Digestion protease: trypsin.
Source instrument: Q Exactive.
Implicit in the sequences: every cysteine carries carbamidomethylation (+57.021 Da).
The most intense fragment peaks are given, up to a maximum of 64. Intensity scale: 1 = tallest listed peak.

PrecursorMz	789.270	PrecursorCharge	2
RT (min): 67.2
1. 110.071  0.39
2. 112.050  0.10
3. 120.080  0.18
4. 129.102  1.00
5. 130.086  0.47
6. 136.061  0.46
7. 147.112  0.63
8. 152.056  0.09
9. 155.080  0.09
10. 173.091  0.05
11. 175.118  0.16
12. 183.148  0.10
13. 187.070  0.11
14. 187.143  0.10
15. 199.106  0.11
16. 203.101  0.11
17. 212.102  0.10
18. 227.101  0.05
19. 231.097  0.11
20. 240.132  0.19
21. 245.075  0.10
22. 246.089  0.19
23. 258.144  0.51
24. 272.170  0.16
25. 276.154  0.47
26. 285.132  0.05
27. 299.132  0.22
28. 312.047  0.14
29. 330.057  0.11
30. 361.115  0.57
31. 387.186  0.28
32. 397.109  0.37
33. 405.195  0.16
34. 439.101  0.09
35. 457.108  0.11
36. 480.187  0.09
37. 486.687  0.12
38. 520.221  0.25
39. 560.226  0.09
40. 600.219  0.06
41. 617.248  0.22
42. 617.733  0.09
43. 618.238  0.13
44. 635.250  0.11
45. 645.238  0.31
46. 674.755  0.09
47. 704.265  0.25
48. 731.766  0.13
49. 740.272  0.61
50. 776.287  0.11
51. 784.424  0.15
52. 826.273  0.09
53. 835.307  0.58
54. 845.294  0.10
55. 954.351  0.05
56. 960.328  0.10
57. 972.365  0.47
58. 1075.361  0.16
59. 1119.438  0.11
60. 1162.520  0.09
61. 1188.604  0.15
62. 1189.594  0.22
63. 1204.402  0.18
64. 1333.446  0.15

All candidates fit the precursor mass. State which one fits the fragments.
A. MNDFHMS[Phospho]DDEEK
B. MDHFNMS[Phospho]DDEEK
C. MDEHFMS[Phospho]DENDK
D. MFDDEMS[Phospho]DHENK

A, MNDFHMS[Phospho]DDEEK.

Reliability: high, 99%
Peak assignments: 147.112 y1, 276.154 y2, 405.195 y3, 520.221 y4, 635.250 y5, 246.089 b2, 361.115 b3, 645.238 b5, 776.287 b6, 129.102 y1-H2O, 130.086 y1-NH3, 258.144 y2-H2O, 387.186 y3-H2O, 704.265 y6-H3PO4, 835.307 y7-H3PO4, 972.365 y8-H3PO4, 486.687 y8-H3PO4^2+, 1119.438 y9-H3PO4, 560.226 y9-H3PO4^2+, 617.733 y10-H3PO4^2+, 674.755 y11-H3PO4^2+, 845.294 b7-H3PO4, 960.328 b8-H3PO4, 1075.361 b9-H3PO4, 1204.402 b10-H3PO4, 1333.446 b11-H3PO4, 617.248 a5, 740.272 prec-H3PO4^2+, 245.075 internal-DE, 285.132 internal-FH, 110.071 immonium H, 120.080 immonium F, 618.238 y10-H3PO4^2+ M+1